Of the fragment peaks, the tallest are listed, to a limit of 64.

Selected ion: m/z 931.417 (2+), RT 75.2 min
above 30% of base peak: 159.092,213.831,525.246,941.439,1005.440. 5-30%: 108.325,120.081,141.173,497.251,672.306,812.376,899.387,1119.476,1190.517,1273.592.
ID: (-17.03)-QNLWFANPGGSNSM(+15.99)PSR
Posterior probability: 90%
Other contenders: -
Theoretical neutral mass: 1860.8213 Da
Share of listed intensity explained: 72%
Annotation: b4 = 525.25; y10 = 1005.44; Imm-W = 159.09; y10-CH4SO = 941.44; a4 = 497.25; y11 = 1119.48; y12 = 1190.52; y13-CH4SO = 1273.59; b5 = 672.31; Imm-F = 120.08

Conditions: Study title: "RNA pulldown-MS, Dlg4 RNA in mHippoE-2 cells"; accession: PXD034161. Material from Mus musculus was analysed. Conditions of this sample: strain: mHippoE-2; material: hippocampal cell line lysate; extract: RNA pulldown, streptavidin-agarose, biotin elution. The enzyme used for digestion was trypsin. Spectra from Q Exactive HF.